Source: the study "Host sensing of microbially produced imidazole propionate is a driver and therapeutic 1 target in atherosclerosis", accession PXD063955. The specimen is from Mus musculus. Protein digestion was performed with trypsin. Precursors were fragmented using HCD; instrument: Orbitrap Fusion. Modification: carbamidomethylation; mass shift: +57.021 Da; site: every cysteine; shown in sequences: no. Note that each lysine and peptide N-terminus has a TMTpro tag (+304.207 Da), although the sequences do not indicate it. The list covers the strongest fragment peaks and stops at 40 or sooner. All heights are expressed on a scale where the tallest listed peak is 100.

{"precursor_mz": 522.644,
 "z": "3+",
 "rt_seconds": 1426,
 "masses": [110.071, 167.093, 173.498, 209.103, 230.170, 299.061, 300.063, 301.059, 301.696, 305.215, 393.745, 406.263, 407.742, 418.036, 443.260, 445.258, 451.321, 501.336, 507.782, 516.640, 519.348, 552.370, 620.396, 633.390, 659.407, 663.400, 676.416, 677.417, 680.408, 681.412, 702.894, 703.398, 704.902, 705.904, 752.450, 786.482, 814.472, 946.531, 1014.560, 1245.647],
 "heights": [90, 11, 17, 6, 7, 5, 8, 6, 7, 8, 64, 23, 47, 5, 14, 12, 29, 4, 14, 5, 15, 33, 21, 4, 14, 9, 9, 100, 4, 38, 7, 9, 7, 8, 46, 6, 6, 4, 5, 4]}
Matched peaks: [(451.321, "y1 +K"), (552.370, "y2 +T"), (681.412, "y3 +E"), (752.450, "y4 +A"), (445.258, "y5 2+ +H"), (946.531, "y6 +G"), (406.263, "b1 +T"), (519.348, "b2 +I"), (620.396, "b3 +T"), (677.417, "b4 +G"), (814.472, "b5 +H"), (407.742, "b5 2+"), (443.260, "b6 2+ +A"), (1014.560, "b7 +E"), (507.782, "b7 2+"), (663.400, "y3-H2O"), (501.336, "b2-H2O"), (659.407, "b4-H2O"), (786.482, "a5"), (516.640, "p-H2O 3+"), (209.103, "int. HA"), (110.071, "immonium H"), (305.215, "whole tag")]
Top hit: TITGHAETK, probability 99%
Modified residues: only the fixed ones
Molecular formula: C56[13C]14H118N14[15N]4O21
Monoisotopic mass: 1564.9070 Da
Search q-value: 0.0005
From protein: Transcription factor BTF3 (Btf3, Q64152)
Cleavage: one end was not made by the enzyme
Residues the ladder does not order: none